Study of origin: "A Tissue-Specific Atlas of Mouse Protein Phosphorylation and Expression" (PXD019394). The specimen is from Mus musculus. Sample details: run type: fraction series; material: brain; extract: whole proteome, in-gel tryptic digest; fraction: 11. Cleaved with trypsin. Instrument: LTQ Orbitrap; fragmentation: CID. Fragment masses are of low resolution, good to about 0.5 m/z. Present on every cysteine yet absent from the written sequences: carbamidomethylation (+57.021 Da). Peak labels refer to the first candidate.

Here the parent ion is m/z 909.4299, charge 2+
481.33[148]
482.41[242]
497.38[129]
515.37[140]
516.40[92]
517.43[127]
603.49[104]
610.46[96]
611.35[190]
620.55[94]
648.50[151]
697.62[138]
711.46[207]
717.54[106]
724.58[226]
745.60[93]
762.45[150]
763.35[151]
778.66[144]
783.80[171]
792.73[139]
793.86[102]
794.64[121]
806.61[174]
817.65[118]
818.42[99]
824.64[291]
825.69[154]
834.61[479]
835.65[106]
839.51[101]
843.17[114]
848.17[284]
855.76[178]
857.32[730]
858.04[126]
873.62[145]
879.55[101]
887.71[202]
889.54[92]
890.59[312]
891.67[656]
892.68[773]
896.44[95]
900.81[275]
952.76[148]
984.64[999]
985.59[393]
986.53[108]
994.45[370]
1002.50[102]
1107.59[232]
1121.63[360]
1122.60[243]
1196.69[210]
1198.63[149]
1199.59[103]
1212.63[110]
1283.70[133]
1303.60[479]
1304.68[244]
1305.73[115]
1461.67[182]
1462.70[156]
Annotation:
y11 1303.60
y8 994.45
b8 824.64
y11 M+1 1304.68
y9 1107.59
b11 1196.69
b7 711.46
y13 1461.67
b8-H2O 806.61
y13 M+1 1462.70
b8 M+1 825.69
b9 952.76
b5 515.37
b5-H2O 497.38
Putative peptide: KLDGTPVIKEDEEEES
P(correct): 0.90
Mods: none | Cleavages seen: 6 of 15 | Species: Mus musculus | Observed mass: 1816.845 Da | Order taken from the database: K1-D3, G4-T5, P6-V7, E10-D11, E12-S16